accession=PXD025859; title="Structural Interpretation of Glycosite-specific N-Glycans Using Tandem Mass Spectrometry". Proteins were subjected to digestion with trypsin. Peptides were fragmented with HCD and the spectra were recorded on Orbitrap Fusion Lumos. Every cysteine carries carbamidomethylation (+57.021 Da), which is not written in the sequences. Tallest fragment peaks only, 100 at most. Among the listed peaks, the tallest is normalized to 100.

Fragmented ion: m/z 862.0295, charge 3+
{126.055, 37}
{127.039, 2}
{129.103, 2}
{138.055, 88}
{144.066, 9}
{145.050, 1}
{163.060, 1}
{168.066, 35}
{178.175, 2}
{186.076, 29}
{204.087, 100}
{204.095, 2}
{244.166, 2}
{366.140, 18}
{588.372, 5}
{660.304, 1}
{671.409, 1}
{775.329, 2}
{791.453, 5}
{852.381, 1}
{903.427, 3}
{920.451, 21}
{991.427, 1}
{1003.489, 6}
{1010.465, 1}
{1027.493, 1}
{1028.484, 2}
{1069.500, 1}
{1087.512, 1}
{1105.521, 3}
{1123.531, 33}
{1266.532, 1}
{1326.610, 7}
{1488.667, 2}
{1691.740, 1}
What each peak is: none made
Suggested sequence: unknown
Observed mass: 2583.067 Da